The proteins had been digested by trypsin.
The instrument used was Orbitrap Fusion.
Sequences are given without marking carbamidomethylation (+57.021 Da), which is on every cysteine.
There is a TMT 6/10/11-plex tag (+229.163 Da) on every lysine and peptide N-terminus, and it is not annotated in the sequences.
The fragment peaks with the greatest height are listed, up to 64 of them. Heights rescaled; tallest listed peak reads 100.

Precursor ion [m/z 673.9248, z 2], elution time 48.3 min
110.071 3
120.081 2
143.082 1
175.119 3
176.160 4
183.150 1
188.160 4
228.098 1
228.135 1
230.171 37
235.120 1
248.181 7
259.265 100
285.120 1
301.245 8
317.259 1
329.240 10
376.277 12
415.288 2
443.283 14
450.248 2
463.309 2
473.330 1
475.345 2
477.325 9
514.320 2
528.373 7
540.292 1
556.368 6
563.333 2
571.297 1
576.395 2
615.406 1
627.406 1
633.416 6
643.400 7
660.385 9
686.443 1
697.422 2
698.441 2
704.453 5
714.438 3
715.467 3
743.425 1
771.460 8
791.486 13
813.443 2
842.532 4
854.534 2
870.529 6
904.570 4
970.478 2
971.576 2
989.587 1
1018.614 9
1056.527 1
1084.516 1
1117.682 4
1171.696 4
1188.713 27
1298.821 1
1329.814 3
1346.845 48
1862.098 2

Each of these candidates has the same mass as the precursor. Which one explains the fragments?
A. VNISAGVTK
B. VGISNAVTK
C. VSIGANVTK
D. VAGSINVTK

A, which is VNISAGVTK. Per candidate, the matched b and y ions number 16 for A, 8 for B, 8 for C and 8 for D.

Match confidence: 99%
Matched peaks: 376.277 y1+, 477.325 y2+, 576.395 y3+, 633.416 y4+, 704.453 y5+, 791.486 y6+, 904.570 y7+, 1018.614 y8+, 329.240 b1+, 443.283 b2+, 556.368 b3+, 643.400 b4+, 714.438 b5+, 771.460 b6+, 870.529 b7+, 971.576 b8+, 615.406 y4-H2O+, 686.443 y5-H2O+, 301.245 a1+, 415.288 a2+, 528.373 a3+, 842.532 a7+, 1346.845 parent+, 228.135 internal AGV, 230.171 intact tag